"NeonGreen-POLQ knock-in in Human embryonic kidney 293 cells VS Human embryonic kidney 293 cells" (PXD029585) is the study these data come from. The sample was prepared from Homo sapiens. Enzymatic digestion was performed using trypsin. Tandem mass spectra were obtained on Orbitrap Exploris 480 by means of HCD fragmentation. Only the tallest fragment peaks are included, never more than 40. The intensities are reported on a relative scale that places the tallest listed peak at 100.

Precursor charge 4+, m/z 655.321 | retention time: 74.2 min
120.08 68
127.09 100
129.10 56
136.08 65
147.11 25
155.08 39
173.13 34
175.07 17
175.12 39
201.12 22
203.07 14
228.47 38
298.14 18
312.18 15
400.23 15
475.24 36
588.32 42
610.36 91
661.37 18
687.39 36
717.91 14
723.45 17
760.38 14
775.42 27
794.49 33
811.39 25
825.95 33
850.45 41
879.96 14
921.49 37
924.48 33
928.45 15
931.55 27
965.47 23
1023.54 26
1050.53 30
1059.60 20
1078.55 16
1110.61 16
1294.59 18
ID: GPPLREGEELVM(ox)DEEAYVLYHR (0.99)
Modifications: oxidation on M12; Chemical formula: C115H176N30O38S; Observed mass: 2617.255 Da; Residues the ladder does not order: G1-P2, P3-E9, V11-E14
Explained peaks: 127.09 (a2), 136.08 (imm. Y), 155.08 (b2), 175.12 (y1), 312.18 (y2), 475.24 (y3), 588.32 (y4), 687.39 (y5), 850.45 (y6), 921.49 (y7), 965.47 (b9), 1050.53 (y8), 1078.55 (b10)
Probable co-eluting peptide: DSLTDLYVQHAIPLPQR, charge 3, m/z 656.02; its peaks: 203.07 (b2), 400.23 (y3), 610.36 (y5), 723.45 (y6), 794.49 (y7), 931.55 (y8), 1059.60 (y9)